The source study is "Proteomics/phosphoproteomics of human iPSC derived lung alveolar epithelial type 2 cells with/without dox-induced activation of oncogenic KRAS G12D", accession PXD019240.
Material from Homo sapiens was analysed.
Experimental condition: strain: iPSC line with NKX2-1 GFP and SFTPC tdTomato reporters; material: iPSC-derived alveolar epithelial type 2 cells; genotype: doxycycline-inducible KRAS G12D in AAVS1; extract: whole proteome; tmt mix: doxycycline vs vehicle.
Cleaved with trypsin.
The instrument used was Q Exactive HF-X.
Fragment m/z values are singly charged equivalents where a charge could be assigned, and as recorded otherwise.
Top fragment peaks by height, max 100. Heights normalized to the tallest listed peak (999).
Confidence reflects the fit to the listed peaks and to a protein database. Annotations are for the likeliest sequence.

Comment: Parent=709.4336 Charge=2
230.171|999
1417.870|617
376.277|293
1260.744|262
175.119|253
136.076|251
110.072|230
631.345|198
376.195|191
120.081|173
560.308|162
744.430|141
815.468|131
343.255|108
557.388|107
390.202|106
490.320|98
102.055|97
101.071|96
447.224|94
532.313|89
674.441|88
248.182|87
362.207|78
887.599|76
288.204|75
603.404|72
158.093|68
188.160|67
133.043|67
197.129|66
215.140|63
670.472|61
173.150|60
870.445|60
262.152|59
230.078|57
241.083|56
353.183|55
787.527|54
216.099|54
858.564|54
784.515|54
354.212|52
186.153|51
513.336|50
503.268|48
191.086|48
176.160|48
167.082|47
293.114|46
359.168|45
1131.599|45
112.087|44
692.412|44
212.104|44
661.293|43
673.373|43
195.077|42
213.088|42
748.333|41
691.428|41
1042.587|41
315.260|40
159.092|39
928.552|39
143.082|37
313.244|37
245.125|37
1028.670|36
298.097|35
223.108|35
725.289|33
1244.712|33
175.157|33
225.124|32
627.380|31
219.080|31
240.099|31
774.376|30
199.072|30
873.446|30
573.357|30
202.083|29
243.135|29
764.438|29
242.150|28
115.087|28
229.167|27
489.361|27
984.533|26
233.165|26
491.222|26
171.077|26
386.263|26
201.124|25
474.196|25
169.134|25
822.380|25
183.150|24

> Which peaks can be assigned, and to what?
376.277 y1 +K(+229.16), 490.320 y2 +N, 603.404 y3 +L, 674.441 y4 +A, 787.527 y5 +L, 858.564 y6 +A, 1028.670 y8 +GL, 390.202 b1 +(+229.16)-C(+57.02), 447.224 b2 +G, 560.308 b3 +L, 631.345 b4 +A, 744.430 b5 +L, 815.468 b6 +A, 928.552 b7 +L, 1042.587 b8 +N, 362.207 a1, 532.313 a3, 1417.870 precursor, 242.150 internal-GLA, 133.043 imm(C(cam)), 230.171 intact tag

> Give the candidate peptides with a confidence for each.
(+229.16)-C(+57.02)GLALALNK(+229.16)
Estimated confidence: secure, 99%

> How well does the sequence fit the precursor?
Calc. m/z 709.4337, error -0.1 ppm.

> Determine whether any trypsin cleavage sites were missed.
The peptide contains none.

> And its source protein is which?
Stalled ribosome sensor GCN1 (GCN1, Q92616), residues 1235 to 1243.